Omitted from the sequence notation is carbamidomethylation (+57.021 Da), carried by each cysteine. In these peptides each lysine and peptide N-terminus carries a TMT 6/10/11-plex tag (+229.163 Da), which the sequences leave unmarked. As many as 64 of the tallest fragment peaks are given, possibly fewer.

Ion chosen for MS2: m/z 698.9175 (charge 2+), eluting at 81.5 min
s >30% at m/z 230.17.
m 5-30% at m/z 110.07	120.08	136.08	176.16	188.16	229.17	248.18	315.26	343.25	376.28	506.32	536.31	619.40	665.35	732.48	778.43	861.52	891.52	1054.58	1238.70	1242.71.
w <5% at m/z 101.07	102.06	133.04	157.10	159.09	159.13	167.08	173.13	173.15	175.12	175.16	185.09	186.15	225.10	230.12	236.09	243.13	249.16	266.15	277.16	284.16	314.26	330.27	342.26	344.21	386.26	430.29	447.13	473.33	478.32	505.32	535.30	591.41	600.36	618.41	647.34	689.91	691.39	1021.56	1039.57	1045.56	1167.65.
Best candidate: IYLLECK
Est. probability: 99%
Mods: only the fixed ones | Molecular formula: C59[13C]8H111N11[15N]2O16S | Theoretical neutral mass: 1395.8202 Da | Precursor mass error: +0.2 ppm | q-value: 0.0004 | Protein match: Plasminogen (PLG, P06868) | Neutral mass: 1395.820 Da | Order not fixed by the main ion series: none
Annotation: 376.28 -> y1; 536.31 -> y2; 665.35 -> y3; 778.43 -> y4; 891.52 -> y5; 1054.58 -> y6; 343.25 -> b1; 506.32 -> b2; 619.40 -> b3; 732.48 -> b4; 861.52 -> b5; 1021.56 -> b6; 647.34 -> y3-H2O; 315.26 -> a1; 478.32 -> a2; 591.41 -> a3; 689.91 -> precursor-H2O²⁺; 243.13 -> int(LE); 249.16 -> int(YL-CO); 277.16 -> int(YL); 102.06 -> immonium E; 133.04 -> immonium C(cam); 136.08 -> immonium Y; 230.17 -> cleaved tag

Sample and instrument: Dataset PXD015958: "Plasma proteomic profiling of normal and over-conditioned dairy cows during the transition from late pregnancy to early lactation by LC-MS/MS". Source organism: Bos taurus. Protease for the digest: trypsin. Which instrument? Q Exactive Plus.